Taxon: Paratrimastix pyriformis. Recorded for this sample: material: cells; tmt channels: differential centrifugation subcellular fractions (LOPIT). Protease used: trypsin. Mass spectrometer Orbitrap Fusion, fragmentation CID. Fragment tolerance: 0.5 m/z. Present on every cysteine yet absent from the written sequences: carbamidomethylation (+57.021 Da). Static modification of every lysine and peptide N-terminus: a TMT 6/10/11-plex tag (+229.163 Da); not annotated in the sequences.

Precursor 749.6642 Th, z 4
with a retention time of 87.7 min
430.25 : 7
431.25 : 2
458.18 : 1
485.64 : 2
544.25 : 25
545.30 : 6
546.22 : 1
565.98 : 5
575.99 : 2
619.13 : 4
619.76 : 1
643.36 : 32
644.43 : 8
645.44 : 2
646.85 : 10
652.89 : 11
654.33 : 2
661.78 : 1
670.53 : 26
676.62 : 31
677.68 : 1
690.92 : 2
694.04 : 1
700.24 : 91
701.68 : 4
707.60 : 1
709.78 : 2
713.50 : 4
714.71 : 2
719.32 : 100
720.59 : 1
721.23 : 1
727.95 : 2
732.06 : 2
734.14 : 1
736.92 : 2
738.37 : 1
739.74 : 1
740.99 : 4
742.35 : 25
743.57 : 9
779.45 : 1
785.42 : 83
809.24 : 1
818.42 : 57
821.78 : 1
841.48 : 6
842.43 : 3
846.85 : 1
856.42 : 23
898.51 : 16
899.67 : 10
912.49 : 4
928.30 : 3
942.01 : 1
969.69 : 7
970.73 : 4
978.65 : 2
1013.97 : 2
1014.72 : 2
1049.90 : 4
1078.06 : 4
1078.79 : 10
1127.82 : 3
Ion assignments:
719.32  b17^3+
700.24  y14^2+ or b16^3+
785.42  b19^3+
818.42  b20^3+
643.36  y6
676.62  b15^3+
544.25  y5
742.35  y7
856.42  b21^3+
898.51  y9
652.89  b14^3+
899.67  y9 isotope
644.43  y6 isotope
430.25  y4
841.48  y8
545.30  y5 isotope
565.98  b6^2+
1078.06  b17^2+
842.43  y8 isotope
1127.82  b18^2+
431.25  y4 isotope
727.95  b9^2+
1013.97  b15^2+
Peptide call: GTHTFKPQVAAEETAAGVVVNPASR 0.99
Molecular formula: C126[13C]8H217N35[15N]2O40 | Calculated monoisotopic mass: 2994.6293 Da | Error: -0.5 ppm | Share of listed intensity explained: 80% | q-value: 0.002 | Protein: Nodal modulator 3 (PAPYR_3891, A0ABQ8UQM5) | Protein positions: 440-464 | Species: Paratrimastix pyriformis | Measured neutral mass: 2994.628 Da